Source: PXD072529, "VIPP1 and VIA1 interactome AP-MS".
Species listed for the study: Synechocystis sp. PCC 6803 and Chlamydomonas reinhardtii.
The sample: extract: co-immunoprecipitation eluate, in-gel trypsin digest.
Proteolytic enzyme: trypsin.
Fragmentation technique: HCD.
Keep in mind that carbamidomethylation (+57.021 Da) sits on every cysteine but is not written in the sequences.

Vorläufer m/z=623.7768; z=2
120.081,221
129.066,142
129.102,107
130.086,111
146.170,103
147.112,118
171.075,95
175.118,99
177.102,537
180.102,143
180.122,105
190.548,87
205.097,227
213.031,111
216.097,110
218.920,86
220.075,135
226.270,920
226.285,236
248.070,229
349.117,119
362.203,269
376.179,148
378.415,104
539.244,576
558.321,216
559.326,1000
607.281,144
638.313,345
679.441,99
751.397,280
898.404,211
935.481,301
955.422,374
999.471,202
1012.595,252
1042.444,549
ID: SCTM[Oxidation]LVYNDK [99%]
Modified residues: oxidation on M4
Theoretical neutral mass: 1245.5370 Da
Precursor mass error: +1.7 ppm
Bond coverage: 7 of 9
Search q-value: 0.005
Protein: Coatomer subunit beta (CHLRE_04g217921v5, A0A2K3DTG4)
Protein positions: 8-17
Measured neutral mass: 1245.539 Da
Residues whose order the peaks leave open: S1-C2, N8-D9
Marked peaks: y1-H2O (129.10), y1-NH3 (130.09), y1 (147.11), a2 (220.08), b2 (248.07), b3 (349.12), y3 (376.18), y4 (539.24), y5 (638.31), y6 (751.40), y8-CH4SO (935.48), y8 (999.47)